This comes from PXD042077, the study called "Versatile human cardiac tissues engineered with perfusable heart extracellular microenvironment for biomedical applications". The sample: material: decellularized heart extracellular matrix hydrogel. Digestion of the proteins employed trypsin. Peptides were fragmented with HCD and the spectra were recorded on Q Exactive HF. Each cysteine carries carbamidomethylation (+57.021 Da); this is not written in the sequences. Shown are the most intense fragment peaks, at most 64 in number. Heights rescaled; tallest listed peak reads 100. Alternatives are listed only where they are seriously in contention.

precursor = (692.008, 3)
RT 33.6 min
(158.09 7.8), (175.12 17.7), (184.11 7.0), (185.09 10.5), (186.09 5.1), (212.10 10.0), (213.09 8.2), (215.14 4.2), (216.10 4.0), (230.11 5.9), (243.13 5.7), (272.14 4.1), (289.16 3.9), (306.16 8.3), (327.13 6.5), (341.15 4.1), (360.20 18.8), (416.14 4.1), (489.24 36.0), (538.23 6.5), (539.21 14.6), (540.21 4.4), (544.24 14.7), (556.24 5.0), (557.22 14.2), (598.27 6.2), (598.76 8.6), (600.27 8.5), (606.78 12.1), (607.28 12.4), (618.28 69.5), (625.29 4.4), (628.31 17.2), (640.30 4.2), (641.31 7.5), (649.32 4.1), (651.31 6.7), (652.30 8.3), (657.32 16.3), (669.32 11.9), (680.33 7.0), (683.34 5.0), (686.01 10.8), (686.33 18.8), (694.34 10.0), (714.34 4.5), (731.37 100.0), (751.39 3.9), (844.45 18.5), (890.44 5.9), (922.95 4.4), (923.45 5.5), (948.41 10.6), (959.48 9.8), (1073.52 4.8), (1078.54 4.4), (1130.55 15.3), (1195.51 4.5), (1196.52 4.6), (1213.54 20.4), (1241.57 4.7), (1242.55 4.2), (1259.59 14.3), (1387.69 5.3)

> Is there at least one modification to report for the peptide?
No modification to report.

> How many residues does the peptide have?
18 residues long.

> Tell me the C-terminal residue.
Residue: arginine (R).

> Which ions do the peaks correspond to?
y6+ at 731.37 | y5+ at 618.28 | y4+ at 489.24 | b11-NH3+ at 1213.54 | y3+ at 360.20 | p-NH3+++ at 686.33 | y7+ at 844.45 | y1+ at 175.12 | y10+ at 1130.55 | y11+ at 1259.59 | b5-NH3+ at 557.22 | b11-NH3++ at 607.28 | b11-H2O++ at 606.78 | b6-H2O+ at 669.32 | p-H2O+++ at 686.01 | b2-H2O+ at 212.10 | y12++ at 694.34 | y8+ at 959.48 | y5-H2O+ at 600.27 | b2-NH3+ at 213.09 | y1-NH3+ at 158.09 | b2+ at 230.11 | internal LE at 243.13 | y16++ isotope at 923.45 | y12+ at 1387.69 | internal AN at 186.09 | b5-H2O+ at 556.24 | y9+ at 1073.52 | y11-H2O+ at 1241.57 | y6-NH3+ at 714.34 | y16++ at 922.95 | internal TL at 215.14 | y11-NH3+ at 1242.55 | y2-NH3+ at 272.14 | y17+++ at 649.32 | b3-H2O+ at 341.15 | internal NT at 216.10 | y2+ at 289.16

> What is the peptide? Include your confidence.
QTENTLKEGNDILEEANR
Confidence: 99%